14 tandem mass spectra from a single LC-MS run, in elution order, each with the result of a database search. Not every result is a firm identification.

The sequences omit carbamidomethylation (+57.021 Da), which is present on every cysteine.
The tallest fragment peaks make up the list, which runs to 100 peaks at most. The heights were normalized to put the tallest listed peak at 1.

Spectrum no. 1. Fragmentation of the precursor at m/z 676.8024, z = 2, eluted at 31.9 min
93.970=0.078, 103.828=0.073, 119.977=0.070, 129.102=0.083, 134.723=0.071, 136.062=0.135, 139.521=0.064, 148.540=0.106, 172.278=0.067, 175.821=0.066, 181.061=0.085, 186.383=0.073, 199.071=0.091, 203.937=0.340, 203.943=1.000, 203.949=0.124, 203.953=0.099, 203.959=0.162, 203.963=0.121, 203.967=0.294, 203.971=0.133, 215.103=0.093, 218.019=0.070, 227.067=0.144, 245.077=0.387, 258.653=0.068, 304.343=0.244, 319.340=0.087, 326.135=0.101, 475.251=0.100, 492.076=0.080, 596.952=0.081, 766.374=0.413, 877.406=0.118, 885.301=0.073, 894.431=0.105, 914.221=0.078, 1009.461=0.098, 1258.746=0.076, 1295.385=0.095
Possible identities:
- EDVDQYQSSGPK [90%]
Fragment annotation: 475.251: y5, 766.374: y7, 894.431: y8, 1009.461: y9, 245.077: b2, 129.102: y1-H2O, 877.406: y8-NH3, 227.067: b2-H2O, 326.135: b3-H2O

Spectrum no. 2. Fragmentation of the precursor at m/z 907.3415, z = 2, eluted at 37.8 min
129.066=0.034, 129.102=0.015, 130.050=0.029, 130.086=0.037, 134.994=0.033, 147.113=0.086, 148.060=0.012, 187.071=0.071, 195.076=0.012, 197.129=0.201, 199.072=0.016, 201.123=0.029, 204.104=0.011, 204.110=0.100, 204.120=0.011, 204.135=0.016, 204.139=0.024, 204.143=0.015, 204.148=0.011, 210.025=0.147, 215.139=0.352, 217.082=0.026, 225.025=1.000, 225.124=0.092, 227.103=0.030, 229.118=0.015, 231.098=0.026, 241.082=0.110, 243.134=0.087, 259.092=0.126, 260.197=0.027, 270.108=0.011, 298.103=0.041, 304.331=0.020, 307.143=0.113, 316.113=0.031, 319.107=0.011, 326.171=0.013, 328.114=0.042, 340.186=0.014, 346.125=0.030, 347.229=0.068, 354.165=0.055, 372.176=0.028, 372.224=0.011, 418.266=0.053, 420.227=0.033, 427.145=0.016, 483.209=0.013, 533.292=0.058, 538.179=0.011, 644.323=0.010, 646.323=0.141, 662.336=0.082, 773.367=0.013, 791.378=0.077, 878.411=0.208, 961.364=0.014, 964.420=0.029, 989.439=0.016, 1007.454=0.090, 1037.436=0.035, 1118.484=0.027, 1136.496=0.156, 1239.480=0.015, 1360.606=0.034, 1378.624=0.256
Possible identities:
- EEGEECDCGTPEICK selected as M+1 [99%]
Fragment annotation: 147.113: y1, 307.143: y2, 420.227: y3, 646.323: y5, 964.420: y8, 1239.480: y10, 259.092: b2, 316.113: b3, 129.102: y1-H2O, 130.086: y1-NH3, 241.082: b2-H2O, 298.103: b3-H2O, 427.145: b4-H2O, 231.098: a2

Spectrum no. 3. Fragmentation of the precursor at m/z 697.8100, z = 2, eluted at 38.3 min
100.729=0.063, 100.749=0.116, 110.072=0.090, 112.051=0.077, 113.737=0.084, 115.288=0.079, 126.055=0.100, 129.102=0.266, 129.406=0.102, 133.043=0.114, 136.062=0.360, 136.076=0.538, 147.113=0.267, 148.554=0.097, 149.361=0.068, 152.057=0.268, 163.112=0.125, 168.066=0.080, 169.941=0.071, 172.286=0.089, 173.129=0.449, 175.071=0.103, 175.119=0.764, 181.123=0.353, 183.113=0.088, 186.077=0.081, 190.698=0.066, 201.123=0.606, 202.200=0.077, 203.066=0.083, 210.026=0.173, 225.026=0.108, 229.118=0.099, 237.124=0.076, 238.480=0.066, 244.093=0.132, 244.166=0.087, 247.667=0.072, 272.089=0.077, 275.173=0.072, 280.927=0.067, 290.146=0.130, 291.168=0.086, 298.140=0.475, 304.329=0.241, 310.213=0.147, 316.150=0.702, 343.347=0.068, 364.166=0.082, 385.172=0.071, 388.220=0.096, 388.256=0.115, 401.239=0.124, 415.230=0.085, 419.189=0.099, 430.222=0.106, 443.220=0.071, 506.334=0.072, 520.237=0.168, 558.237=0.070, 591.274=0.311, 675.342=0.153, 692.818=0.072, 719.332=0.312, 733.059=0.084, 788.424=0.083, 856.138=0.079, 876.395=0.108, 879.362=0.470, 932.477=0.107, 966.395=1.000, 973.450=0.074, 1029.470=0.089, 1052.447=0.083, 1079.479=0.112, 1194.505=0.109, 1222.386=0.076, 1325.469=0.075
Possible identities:
- LSDLSCQATEDR [90%]
Fragment annotation: 175.119: y1, 290.146: y2, 419.189: y3, 520.237: y4, 591.274: y5, 719.332: y6, 879.362: y7, 966.395: y8, 1079.479: y9, 1194.505: y10, 201.123: b2, 316.150: b3, 183.113: b2-H2O, 298.140: b3-H2O, 173.129: a2, 175.071: int. SD-CO, 203.066: int. SD, 229.118: int. DL, 133.043: Imm-C(cam)

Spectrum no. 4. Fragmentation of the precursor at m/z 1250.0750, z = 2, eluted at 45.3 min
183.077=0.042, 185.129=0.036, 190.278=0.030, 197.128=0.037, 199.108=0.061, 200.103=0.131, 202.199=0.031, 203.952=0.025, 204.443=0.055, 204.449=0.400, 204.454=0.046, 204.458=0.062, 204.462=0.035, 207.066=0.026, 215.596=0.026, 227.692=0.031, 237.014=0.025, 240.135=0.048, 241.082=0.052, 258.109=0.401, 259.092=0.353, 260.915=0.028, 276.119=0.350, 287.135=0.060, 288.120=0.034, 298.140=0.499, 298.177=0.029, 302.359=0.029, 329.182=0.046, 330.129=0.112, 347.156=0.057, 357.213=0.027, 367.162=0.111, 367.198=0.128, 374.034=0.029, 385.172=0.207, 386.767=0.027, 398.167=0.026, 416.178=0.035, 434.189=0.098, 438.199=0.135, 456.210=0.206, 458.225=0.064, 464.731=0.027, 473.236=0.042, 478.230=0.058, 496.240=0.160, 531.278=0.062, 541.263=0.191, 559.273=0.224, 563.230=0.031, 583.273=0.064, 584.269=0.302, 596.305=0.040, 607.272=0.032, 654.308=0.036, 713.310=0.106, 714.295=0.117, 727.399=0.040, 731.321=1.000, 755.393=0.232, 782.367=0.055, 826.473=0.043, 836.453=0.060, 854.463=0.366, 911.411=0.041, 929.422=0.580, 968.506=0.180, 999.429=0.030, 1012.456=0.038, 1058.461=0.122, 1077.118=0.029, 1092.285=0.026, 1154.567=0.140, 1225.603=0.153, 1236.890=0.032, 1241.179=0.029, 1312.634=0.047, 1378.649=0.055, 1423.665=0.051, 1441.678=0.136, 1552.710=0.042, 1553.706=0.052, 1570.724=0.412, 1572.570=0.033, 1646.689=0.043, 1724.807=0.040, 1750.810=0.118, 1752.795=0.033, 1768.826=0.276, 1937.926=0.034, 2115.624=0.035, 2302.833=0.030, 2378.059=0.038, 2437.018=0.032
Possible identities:
- KEAETPVVNGEASEEPTPAESAQE [75%]
Fragment annotation: 276.119: y2, 347.156: y3, 434.189: y4, 563.230: y5, 731.321: y7, 929.422: y9, 1058.461: y10, 329.182: b3, 458.225: b4, 559.273: b5, 755.393: b7, 854.463: b8, 968.506: b9, 1154.567: b11, 1225.603: b12, 1312.634: b13, 1441.678: b14, 1570.724: b15, 1768.826: b17, 258.109: y2-H2O, 259.092: y2-NH3, 330.129: y3-NH3, 416.178: y4-H2O, 713.310: y7-H2O, 714.295: y7-NH3, 911.411: y9-H2O, 240.135: b2-H2O, 541.263: b5-H2O, 836.453: b8-H2O, 1423.665: b14-H2O, 1552.710: b15-H2O, 1553.706: b15-NH3, 1750.810: b17-H2O, 531.278: a5, 727.399: a7, 826.473: a8, 197.128: int. PV, 199.108: int. TP, 200.103: int. AQ, 287.135: int. SAQ, 288.120: int. EAS, 298.140: int. PAE, 298.177: int. TPV, 367.198: int. PTPA, 385.172: int. PAES, 456.210: int. PAESA, 496.240: int. PTPAE, 583.273: int. PTPAES, 584.269: int. PAESAQ, 596.305: int. PVVNGE

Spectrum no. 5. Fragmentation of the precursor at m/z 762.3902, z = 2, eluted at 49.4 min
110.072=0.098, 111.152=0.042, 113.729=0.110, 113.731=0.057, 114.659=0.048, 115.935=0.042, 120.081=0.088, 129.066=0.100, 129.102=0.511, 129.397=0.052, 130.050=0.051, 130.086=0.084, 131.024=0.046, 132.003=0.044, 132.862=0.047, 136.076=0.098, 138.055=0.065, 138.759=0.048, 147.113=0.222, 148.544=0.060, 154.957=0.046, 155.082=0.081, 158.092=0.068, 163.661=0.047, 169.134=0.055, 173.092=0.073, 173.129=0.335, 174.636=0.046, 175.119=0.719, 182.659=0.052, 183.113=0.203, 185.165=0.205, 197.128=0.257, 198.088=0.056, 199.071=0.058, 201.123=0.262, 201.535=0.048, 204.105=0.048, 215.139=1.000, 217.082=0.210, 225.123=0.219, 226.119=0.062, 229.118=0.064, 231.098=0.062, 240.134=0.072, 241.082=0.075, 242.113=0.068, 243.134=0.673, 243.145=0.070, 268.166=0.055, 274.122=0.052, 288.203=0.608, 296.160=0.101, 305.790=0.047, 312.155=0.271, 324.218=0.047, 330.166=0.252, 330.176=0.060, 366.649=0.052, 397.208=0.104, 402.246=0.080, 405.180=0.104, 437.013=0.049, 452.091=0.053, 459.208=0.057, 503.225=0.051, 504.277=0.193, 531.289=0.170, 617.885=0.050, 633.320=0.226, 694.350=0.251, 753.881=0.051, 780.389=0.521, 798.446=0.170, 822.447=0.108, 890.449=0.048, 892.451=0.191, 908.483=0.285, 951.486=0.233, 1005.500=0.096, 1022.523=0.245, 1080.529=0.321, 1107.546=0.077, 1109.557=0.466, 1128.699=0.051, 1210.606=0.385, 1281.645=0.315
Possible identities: not identified

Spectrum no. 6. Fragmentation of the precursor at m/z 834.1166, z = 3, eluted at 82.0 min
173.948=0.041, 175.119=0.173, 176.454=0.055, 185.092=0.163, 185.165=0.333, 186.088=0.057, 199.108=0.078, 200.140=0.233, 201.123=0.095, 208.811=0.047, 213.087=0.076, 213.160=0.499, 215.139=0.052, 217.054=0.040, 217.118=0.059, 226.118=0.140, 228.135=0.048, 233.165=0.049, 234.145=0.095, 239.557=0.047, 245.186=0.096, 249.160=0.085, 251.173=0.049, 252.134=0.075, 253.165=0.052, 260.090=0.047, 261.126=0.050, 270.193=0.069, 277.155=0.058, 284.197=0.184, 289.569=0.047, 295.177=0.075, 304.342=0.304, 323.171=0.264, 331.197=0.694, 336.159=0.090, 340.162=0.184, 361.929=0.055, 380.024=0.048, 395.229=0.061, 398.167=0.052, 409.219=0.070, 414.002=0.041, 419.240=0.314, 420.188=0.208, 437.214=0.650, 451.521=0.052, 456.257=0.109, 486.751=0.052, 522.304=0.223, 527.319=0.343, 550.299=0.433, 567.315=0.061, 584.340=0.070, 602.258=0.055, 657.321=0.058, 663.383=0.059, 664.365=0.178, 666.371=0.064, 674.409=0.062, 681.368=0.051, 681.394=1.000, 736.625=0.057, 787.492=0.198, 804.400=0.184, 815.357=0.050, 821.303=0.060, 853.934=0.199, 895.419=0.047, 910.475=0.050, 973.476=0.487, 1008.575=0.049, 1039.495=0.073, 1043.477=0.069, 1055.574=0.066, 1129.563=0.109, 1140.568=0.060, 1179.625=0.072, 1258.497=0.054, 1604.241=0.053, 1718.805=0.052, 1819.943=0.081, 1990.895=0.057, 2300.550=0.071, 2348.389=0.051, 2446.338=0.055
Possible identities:
- LRVPAHLGYGDQGAGDVIPPGANLL [90%]
Fragment annotation: 245.186: y2, 584.340: y6, 681.394: y7, 1008.575: y10, 270.193: b2, 674.409: b6, 787.492: b7, 1179.625: b11, 804.400: b16(2+), 853.934: b17(2+), 1819.943: b18, 910.475: b18(2+), 567.315: y6-NH3, 664.365: y7-NH3, 253.165: b2-NH3, 186.088: int. GAG, 226.118: int. PGA, 252.134: int. PPG, 323.171: int. PPGA, 340.162: int. PGAN, 419.240: int. PAHL, 437.214: int. PPGAN, 550.299: int. PPGANL

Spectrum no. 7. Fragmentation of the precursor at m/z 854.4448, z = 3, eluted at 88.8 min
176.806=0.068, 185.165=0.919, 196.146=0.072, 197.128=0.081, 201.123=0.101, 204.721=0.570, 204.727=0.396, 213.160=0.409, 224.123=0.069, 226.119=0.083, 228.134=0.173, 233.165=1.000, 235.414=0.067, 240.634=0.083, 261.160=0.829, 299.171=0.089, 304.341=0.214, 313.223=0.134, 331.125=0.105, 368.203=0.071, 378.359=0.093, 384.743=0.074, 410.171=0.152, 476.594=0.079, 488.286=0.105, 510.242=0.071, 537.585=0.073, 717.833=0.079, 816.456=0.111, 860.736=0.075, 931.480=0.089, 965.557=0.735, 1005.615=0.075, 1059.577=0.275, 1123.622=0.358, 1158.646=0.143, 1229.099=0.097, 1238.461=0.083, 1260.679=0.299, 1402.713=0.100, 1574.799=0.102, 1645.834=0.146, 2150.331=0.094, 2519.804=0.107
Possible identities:
- IFIGGLADEATAEDVKN(+0.98)TLAEQVR [85%]
Fragment annotation: 816.456: y7, 931.480: y8, 1059.577: y9, 1158.646: y10, 1402.713: y12, 1574.799: y14, 1645.834: y15, 261.160: b2, 488.286: b5, 233.165: a2, 228.134: int. IGG, 299.171: int. GGLA

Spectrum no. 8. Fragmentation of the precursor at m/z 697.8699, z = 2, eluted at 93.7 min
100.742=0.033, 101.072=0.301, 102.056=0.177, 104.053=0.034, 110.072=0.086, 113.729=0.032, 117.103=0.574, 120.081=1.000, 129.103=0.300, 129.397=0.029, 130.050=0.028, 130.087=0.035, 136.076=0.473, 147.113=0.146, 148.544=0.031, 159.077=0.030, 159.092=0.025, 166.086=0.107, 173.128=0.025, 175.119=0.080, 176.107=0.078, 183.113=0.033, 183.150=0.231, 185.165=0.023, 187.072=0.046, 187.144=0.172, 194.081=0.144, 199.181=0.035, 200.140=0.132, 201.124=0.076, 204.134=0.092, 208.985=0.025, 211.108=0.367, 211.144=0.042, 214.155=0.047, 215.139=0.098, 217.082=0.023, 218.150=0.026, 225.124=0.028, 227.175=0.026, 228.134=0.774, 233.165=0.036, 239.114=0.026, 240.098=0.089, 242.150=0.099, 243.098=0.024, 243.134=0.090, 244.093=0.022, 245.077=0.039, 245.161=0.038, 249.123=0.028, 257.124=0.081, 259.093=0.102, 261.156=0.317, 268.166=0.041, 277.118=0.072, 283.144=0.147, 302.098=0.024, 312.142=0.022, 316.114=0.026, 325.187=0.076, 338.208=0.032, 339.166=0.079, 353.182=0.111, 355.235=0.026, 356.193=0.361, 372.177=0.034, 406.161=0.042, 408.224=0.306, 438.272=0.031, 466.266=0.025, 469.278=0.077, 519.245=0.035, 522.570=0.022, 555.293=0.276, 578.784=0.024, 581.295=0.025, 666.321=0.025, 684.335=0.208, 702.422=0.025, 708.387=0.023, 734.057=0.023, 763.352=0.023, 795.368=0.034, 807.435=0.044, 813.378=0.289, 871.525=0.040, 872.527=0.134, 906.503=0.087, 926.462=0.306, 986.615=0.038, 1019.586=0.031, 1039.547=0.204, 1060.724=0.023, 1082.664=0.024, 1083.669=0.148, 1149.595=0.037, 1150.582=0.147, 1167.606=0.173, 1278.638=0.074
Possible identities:
- VQQLLEEFFGGK [75%]
Fragment annotation: 147.113: y1, 204.134: y2, 261.156: y3, 408.224: y4, 555.293: y5, 684.335: y6, 813.378: y7, 926.462: y8, 1039.547: y9, 1167.606: y10, 228.134: b2, 356.193: b3, 469.278: b4, 129.103: y1-H2O, 130.087: y1-NH3, 666.321: y6-H2O, 795.368: y7-H2O, 1149.595: y10-H2O, 1150.582: y10-NH3, 1278.638: y11-NH3, 211.108: b2-NH3, 339.166: b3-NH3, 200.140: a2, 199.181: int. LL-CO, 214.155: int. QL-CO, 215.139: int. LE-CO, 225.124: int. LE-H2O, 227.175: int. LL, 242.150: int. QL, 243.134: int. LE, 249.123: int. EF-CO, 257.124: int. QQ, 259.093: int. EE, 277.118: int. EF, 355.235: int. QLL, 372.177: int. LEE, 406.161: int. EEF, 519.245: int. LEEF, 101.072: Imm-Q, 102.056: Imm-E, 120.081: Imm-F

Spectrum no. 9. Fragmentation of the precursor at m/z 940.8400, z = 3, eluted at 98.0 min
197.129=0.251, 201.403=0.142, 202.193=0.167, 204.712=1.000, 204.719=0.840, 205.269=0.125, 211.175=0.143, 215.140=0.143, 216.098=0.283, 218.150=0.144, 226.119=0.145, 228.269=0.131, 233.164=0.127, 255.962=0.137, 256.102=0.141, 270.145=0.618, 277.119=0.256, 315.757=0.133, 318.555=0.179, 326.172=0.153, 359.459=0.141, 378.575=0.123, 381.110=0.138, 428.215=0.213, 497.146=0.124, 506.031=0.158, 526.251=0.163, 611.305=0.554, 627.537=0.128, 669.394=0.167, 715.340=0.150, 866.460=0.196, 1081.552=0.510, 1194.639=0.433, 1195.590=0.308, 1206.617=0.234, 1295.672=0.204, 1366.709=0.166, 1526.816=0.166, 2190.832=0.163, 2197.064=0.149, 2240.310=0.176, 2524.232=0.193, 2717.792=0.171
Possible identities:
- LGEQLKPVEAEFLAVNTNAALSTFEK selected as M+1 [90%]
Fragment annotation: 611.305: y5, 866.460: y8, 1081.552: y10, 1195.590: y11, 428.215: b4, 669.394: b6, 1194.639: b11, 326.172: int. PVE, 526.251: int. PVEAE

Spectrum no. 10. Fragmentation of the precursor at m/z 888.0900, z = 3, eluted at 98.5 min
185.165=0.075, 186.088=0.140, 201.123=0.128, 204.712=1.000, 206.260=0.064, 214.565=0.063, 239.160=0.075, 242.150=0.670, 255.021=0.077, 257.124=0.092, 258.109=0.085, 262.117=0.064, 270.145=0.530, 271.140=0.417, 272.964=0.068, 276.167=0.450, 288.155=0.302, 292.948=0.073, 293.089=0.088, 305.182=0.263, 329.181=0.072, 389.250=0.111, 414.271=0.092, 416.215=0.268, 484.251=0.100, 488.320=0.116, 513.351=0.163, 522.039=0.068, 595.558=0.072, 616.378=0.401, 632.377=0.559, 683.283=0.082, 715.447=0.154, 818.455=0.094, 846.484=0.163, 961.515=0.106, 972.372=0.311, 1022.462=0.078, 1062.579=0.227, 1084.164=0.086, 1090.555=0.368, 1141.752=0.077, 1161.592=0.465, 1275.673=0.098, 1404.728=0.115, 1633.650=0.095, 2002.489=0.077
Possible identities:
- SSLQPPASM(+15.99)ENNDIAEDMVQVLTR selected as M+1 [70%]
- SSLQP(+15.99)PASMENNDIAEDMVQVLTR selected as M+1 [10%]
- SSLQPP(+15.99)ASMENNDIAEDMVQVLTR selected as M+1 [10%]
Fragment annotation for the leading candidate: 276.167: y2, 389.250: y3, 488.320: y4, 616.378: y5, 715.447: y6, 846.484: y7, 961.515: y8, 1090.555: y9, 1161.592: y10, 288.155: b3, 416.215: b4, 270.145: b3-H2O, 329.181: int. SLQ

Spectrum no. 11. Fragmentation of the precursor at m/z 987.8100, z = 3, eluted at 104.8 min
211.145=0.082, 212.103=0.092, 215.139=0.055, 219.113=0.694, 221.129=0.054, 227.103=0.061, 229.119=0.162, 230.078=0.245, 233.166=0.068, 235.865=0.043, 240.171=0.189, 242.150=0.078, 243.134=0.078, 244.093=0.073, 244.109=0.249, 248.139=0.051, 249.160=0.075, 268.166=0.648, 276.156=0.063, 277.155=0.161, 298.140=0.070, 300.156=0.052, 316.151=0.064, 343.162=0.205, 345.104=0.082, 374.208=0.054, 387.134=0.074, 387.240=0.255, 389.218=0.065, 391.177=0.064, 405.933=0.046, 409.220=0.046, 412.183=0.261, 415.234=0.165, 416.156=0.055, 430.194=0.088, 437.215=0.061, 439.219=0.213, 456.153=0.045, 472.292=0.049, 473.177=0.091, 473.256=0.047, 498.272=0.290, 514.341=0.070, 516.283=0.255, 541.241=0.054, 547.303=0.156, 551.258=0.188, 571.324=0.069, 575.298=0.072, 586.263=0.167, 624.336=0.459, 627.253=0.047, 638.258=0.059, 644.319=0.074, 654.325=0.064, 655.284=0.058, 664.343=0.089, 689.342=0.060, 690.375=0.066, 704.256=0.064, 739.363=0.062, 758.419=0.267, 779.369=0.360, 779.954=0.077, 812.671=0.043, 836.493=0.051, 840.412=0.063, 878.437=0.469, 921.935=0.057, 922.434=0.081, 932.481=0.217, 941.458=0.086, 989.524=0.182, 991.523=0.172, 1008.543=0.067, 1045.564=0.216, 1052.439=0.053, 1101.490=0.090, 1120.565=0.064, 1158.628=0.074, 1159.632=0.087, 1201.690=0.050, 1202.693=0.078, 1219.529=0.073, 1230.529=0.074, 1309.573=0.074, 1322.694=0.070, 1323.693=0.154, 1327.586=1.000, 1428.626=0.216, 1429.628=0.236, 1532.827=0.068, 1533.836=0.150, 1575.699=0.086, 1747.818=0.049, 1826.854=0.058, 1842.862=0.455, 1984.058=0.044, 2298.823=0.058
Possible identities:
- FALGWNDISIPGLFTPECTTDGKYEK selected as M+2 [75%]
- FALGWN(+0.98)DISIPGLFTPECTTDGKYEK selected as M+1 [25%]
Fragment annotation for the leading candidate: 276.156: y2, 439.219: y3, 624.336: y5, 739.363: y6, 840.412: y7, 941.458: y8, 1101.490: y9, 1230.529: y10, 1327.586: y11, 1428.626: y12, 1575.699: y13, 1842.862: y16, 921.935: y16(2+), 219.113: b2, 389.218: b4, 575.298: b5, 689.342: b6, 1309.573: y11-H2O, 547.303: a5, 242.150: int. ALG, 268.166: int. IPG, 298.140: int. DIS-H2O, 316.151: int. DIS, 343.162: int. NDI, 387.134: int. PEC, 415.234: int. PGLF, 416.156: int. WND, 430.194: int. NDIS, 473.177: int. GWND, 516.283: int. PGLFT, 704.256: int. PECTTD, 922.434: y16(2+) iso1, 1429.628: y12 iso1

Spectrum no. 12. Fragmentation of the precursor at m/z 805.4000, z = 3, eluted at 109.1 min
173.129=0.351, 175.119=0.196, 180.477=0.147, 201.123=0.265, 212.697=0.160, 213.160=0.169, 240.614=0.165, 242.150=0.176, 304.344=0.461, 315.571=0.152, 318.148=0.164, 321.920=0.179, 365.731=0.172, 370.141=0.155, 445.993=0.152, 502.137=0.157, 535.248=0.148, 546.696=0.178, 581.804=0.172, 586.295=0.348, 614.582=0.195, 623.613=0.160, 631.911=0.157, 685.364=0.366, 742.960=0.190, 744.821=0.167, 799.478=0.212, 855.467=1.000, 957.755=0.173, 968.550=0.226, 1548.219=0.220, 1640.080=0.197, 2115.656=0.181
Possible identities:
- SIEWDLQDLDETIGIVEANPR selected as M+1 [85%]
- SIEWDLQ(+0.98)DLDETIGIVEANPR [5%]
Fragment annotation for the leading candidate: 175.119: y1, 586.295: y5, 685.364: y6, 855.467: y8, 968.550: y9, 201.123: b2, 173.129: a2

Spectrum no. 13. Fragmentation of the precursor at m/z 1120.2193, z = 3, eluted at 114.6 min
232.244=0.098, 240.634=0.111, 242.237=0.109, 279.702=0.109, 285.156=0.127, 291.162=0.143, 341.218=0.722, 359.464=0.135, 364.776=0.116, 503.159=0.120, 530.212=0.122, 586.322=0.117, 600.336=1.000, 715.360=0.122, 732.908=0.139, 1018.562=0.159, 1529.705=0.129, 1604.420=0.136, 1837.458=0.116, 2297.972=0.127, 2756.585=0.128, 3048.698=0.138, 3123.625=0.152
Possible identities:
- LLNLGAYQSWLQDN(+0.98)LVQAEYWHDPLNEK [40%]
- LLNLGAYQ(+0.98)SWLQDNLVQAEYWHDPLNEK [10%]
- LLNLGAYQSWLQ(+0.98)DNLVQAEYWHDPLNEK [10%]
Fragment annotation for the leading candidate: 600.336: y5, 715.360: y6, 1529.705: y12, 341.218: b3, 285.156: int. NLG

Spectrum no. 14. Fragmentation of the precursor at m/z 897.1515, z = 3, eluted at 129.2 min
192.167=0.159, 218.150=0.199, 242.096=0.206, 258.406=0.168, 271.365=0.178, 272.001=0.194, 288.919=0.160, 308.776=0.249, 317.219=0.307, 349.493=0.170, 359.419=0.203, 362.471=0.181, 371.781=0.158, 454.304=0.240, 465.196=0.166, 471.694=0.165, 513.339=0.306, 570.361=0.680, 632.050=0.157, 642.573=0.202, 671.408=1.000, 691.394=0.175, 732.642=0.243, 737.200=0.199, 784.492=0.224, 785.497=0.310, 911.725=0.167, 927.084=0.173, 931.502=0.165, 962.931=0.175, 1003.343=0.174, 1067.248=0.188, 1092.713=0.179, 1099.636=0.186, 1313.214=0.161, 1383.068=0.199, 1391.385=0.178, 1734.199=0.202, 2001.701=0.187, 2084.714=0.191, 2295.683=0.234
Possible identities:
- IGVAIGEYVLDLSEMSDLLTGPVVAK [40%]
Fragment annotation: 218.150: y2, 317.219: y3, 513.339: y5, 570.361: y6, 671.408: y7, 784.492: y8, 1099.636: y11, 454.304: b5

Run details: The enzyme used for digestion was trypsin. Instrument | Q Exactive.